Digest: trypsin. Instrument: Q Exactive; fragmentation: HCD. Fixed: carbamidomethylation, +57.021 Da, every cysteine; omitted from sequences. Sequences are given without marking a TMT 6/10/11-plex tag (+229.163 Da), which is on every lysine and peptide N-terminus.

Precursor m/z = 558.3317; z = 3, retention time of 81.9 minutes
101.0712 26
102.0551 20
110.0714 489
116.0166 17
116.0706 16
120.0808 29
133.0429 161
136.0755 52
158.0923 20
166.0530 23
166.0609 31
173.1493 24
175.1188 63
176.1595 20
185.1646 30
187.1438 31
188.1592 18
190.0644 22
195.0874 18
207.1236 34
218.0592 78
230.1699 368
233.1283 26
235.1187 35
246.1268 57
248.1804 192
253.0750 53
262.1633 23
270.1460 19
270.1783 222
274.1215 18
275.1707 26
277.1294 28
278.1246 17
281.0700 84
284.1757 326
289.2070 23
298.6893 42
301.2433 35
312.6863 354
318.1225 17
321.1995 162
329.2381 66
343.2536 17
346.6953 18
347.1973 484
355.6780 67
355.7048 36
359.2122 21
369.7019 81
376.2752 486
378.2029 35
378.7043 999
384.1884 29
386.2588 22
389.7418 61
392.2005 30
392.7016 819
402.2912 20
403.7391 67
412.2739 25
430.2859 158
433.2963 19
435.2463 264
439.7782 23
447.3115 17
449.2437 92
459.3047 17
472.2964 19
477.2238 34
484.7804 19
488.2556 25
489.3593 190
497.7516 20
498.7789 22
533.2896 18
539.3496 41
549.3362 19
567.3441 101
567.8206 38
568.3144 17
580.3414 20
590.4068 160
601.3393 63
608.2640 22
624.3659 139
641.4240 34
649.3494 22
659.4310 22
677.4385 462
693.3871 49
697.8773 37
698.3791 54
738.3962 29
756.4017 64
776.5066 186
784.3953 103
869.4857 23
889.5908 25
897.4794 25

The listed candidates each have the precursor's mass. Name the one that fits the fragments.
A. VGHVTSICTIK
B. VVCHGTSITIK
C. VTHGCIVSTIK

VTHGCIVSTIK, labeled C.

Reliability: 99%
Interpreted peaks: b5^2 (392.7016), imm(H) (110.0714), y1 (376.2752), y4 (677.4385), whole tag (230.1699), b4^2 (312.6863), b3^2 (284.1757), y2 (489.3593), y5 (776.5066), imm(C(cam)) (133.0429), y3 (590.4068), b2 (430.2859), b4 (624.3659), b5 (784.3953), b3 (567.3441), b6^2 (449.2437), internal GC (218.0592), b1 (329.2381), a5 (756.4017), internal CI-CO (246.1268), a3 (539.3496), a1 (301.2433), b3-H2O^2 (275.1707), b2-H2O (412.2739), y6 (889.5908), b6 (897.4794), a6 (869.4857), b7^2 (498.7789), y4-H2O (659.4310), internal GC-CO (190.0644), a2 (402.2912), b3-H2O (549.3362), b8-H2O^2 (533.2896), internal HG (195.0874), internal CI (274.1215)